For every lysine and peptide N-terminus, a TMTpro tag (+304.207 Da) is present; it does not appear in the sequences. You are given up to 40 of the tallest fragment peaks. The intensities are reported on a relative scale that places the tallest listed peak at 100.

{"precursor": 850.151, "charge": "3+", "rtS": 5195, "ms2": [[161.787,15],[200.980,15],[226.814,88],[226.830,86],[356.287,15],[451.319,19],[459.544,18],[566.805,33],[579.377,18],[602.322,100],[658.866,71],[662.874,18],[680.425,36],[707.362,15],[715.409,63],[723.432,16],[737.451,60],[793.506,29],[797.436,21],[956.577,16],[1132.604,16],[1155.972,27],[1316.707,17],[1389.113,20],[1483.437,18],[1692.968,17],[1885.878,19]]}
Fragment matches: 451.319 [y1], 579.377 [y2], 680.425 [y3], 793.506 [y4], 956.577 [y5], 1132.604 [b8], 566.805 [b8^2+], 602.322 [b9^2+], 1316.707 [b10], 658.866 [b10^2+], 715.409 [b11^2+]
Best candidate: RGSAQNVDALIYYITQK
Estimated confidence: confident
Not ruled out: none close
Modified residues: only the fixed ones | Calculated monoisotopic mass: 2547.4306 Da | Matched intensity: 47% | Residues whose order the peaks leave open: R1-D8

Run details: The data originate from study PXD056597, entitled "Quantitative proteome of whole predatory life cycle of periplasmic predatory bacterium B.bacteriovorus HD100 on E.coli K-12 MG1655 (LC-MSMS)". The specimen is from Bdellovibrio bacteriovorus HD100. Peptides were produced with trypsin as the protease. MS used: Orbitrap Fusion Lumos.